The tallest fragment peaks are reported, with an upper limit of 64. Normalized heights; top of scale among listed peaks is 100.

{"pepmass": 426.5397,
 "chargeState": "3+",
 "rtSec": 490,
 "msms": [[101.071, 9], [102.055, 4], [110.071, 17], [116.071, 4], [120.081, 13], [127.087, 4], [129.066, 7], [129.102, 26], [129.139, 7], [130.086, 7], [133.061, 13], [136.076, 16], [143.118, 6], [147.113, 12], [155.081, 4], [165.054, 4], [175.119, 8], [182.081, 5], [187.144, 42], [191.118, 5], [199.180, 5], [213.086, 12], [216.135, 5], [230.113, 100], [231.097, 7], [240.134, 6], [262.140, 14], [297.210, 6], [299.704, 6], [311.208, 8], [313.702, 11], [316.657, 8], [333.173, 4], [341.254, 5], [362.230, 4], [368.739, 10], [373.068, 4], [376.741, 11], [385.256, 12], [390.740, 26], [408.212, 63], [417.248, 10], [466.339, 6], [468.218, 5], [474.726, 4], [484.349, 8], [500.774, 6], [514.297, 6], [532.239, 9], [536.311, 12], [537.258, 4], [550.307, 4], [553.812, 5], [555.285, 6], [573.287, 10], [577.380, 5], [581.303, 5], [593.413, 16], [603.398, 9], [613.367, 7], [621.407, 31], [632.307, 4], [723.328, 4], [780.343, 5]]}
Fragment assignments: y1 +K at 147.113 | y2 +D at 262.140 | y5 +PVD at 573.287 | y8++ +C[Carbamidomethyl]SK at 474.726 | y9++ +D at 532.239 | y1-H2O at 129.102 | y1-NH3 at 130.086 | a2 at 187.144
Best candidate: TIDC[Carbamidomethyl]SKPVDDK
Match confidence: fairly high
Lower-ranked matches: none close
Modifications: carbamidomethylation on C4
Chemical formula: C52H88N14O21S
Bond coverage: 5 of 10
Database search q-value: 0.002
Observed mass: 1276.597 Da
Order not fixed by the main ion series: T1-I2, C4-K6, P7-D9

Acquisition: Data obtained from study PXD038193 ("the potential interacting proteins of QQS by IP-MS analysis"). Organism of origin: Arabidopsis thaliana. Sample conditions: material: anthers; time: flower stage 12-15; genotype: wild type; extract: anti-GFP immunoprecipitation. Proteins were cut into peptides with trypsin. Setup: LTQ, HCD.